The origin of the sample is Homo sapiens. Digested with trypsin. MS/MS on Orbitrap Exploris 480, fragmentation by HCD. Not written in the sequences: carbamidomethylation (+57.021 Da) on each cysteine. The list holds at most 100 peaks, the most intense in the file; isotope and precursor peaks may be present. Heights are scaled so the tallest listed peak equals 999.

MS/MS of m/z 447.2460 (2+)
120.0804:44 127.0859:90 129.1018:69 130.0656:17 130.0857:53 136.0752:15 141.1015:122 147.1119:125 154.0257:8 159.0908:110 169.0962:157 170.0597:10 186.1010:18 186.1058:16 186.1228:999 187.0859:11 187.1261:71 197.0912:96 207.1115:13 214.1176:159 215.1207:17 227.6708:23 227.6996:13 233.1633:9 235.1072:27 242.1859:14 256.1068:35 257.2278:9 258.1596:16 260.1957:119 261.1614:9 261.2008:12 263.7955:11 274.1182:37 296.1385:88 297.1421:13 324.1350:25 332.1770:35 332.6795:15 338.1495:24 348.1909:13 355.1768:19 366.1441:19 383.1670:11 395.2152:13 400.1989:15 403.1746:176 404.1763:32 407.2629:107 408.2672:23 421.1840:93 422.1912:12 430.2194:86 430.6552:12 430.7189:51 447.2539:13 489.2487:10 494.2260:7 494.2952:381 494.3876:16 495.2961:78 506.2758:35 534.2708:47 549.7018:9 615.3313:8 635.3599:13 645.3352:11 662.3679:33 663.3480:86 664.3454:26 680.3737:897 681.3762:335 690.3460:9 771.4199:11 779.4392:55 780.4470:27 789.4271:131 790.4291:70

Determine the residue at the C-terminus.
Lysine [K].

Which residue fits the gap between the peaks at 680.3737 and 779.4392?
The spacing of 99.0655 matches valine (V), whose residue mass is 99.0684.

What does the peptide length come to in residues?
Its length is 7 residues.

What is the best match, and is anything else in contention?
NVWSFLK
Confidence: 0.99
Next best: none close

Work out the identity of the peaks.
147.1119 -> y1 | 260.1957 -> y2 | 407.2629 -> y3 | 494.2952 -> y4 | 680.3737 -> y5 | 779.4392 -> y6 | 214.1176 -> b2 | 400.1989 -> b3 | 129.1018 -> y1-H2O | 130.0857 -> y1-NH3 | 242.1859 -> y2-H2O | 662.3679 -> y5-H2O | 663.3480 -> y5-NH3 | 332.1770 -> y5-NH3 2+ | 197.0912 -> b2-NH3 | 383.1670 -> b3-NH3 | 186.1228 -> a2 | 207.1115 -> internal-SF-CO | 235.1072 -> internal-SF | 256.1068 -> internal-WS-H2O | 274.1182 -> internal-WS | 348.1909 -> internal-SFL | 403.1746 -> internal-WSF-H2O | 421.1840 -> internal-WSF | 534.2708 -> internal-WSFL | 120.0804 -> immonium F | 159.0908 -> immonium W | 187.1261 -> a2 isotope | 215.1207 -> b2 isotope | 261.2008 -> y2 isotope | 332.6795 -> y5-NH3 2+ isotope | 404.1763 -> internal-WSF-H2O isotope | 408.2672 -> y3 isotope | 422.1912 -> internal-WSF isotope | 495.2961 -> y4 isotope | 664.3454 -> y5-NH3 isotope | 681.3762 -> y5 isotope | 780.4470 -> y6 isotope

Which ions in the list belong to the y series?
y1, y2, y3, y4, y5 and y6.

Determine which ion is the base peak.
m/z 186.1228 is assigned as a2, that is, the first 2 residues (NV), charge 1+, minus CO.

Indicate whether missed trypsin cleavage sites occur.
There are none.

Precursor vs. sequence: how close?
m/z calculated: 447.2476. Resulting error: -3.6 ppm.